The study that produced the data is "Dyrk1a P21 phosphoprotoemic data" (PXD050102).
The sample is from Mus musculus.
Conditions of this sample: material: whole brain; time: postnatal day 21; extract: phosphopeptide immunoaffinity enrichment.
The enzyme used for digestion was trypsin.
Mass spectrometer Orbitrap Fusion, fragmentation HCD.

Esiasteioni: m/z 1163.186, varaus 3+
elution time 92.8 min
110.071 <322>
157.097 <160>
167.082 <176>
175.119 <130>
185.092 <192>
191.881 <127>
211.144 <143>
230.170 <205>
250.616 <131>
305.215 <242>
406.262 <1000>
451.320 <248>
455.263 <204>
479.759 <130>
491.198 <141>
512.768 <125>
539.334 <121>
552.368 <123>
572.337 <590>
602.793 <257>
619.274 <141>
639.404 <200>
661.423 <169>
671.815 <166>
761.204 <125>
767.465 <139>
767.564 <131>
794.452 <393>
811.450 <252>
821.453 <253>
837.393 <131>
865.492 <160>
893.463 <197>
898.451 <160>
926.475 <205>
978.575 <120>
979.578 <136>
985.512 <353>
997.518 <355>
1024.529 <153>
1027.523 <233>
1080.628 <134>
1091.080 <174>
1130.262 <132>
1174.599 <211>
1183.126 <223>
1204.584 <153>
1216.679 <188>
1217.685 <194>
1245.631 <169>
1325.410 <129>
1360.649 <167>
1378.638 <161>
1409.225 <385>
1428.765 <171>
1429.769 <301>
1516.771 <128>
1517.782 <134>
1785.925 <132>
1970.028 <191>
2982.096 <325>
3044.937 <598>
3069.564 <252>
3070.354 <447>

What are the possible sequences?
(tmtpro)-ALTAC(cam)HMDSSPQS(ph)PDMEAFTDGDSTK(tmtpro)
ID confidence: highly likely, 85%
Competing matches: (tmtpro)-ALTAC(cam)HMDSS(ph)PQSPDMEAFTDGDSTK(tmtpro) - less likely, 10%
Positional isomers that this scan does not fully resolve.

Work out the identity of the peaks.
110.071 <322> [imm. H]
157.097 <160> [?]
167.082 <176> [?]
175.119 <130> [?]
185.092 <192> [?]
191.881 <127> [?]
211.144 <143> [?]
230.170 <205> [?]
250.616 <131> [?]
305.215 <242> [tag ion]
406.262 <1000> [?]
451.320 <248> [y1]
455.263 <204> [?]
479.759 <130> [b6^2]
491.198 <141> [?]
512.768 <125> [?]
539.334 <121> [?]
552.368 <123> [y2]
572.337 <590> [?]
602.793 <257> [b8^2]
619.274 <141> [?]
639.404 <200> [y3]
661.423 <169> [b4]
671.815 <166> [?]
761.204 <125> [?]
767.465 <139> [?]
767.564 <131> [?]
794.452 <393> [?]
811.450 <252> [y5]
821.453 <253> [b5]
837.393 <131> [?]
865.492 <160> [?]
893.463 <197> [?]
898.451 <160> [?]
926.475 <205> [y6]
978.575 <120> [?]
979.578 <136> [?]
985.512 <353> [?]
997.518 <355> [?]
1024.529 <153> [?]
1027.523 <233> [y7]
1080.628 <134> [?]
1091.080 <174> [?]
1130.262 <132> [?]
1174.599 <211> [y8]
1183.126 <223> [?]
1204.584 <153> [b8]
1216.679 <188> [?]
1217.685 <194> [?]
1245.631 <169> [y9]
1325.410 <129> [?]
1360.649 <167> [?]
1378.638 <161> [b10]
1409.225 <385> [?]
1428.765 <171> [?]
1429.769 <301> [?]
1516.771 <128> [?]
1517.782 <134> [?]
1785.925 <132> [?]
1970.028 <191> [?]
2982.096 <325> [?]
3044.937 <598> [?]
3069.564 <252> [?]
3070.354 <447> [?]

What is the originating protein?
Metal transporter CNNM1 (Cnnm1, Q0GA42), residues 789 to 814.